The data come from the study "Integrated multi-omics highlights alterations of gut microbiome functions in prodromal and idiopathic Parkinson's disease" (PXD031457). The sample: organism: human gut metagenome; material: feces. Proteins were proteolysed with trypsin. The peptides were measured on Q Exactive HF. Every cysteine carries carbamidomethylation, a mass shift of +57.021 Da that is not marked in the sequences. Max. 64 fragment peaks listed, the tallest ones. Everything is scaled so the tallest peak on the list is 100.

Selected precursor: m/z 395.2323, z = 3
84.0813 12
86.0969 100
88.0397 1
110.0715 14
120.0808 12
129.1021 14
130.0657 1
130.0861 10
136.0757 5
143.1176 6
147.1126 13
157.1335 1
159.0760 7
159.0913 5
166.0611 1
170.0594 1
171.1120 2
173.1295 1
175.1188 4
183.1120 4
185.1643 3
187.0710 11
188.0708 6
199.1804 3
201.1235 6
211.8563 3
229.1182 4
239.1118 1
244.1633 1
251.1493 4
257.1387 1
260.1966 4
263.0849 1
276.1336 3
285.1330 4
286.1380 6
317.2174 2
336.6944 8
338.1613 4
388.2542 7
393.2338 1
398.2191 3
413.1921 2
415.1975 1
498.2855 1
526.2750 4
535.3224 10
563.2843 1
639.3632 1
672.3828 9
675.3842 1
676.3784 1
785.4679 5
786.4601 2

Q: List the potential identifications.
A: IDAVIHFAGLK 99%

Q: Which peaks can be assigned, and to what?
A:
147.1126	y1
260.1966	y2
317.2174	y3
388.2542	y4
535.3224	y5
672.3828	y6
336.6944	y6^2+
785.4679	y7
393.2338	y7^2+
229.1182	b2
129.1021	y1-18
130.0861	y1-17
201.1235	a2
143.1176	internal-AV-28
159.0760	internal-DA-28
171.1120	internal-AV
187.0710	internal-DA
251.1493	internal-IH
257.1387	internal-HF-28
276.1336	internal-FAG
285.1330	internal-HF
286.1380	internal-DAV
398.2191	internal-IHF
413.1921	internal-HFAG
84.0813	immonium K-17
86.0969	immonium L/I
88.0397	immonium D
110.0715	immonium H
120.0808	immonium F

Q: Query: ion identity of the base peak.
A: The peak at m/z 86.0969 comes from immonium L/I, that is, the immonium ion of leucine or isoleucine.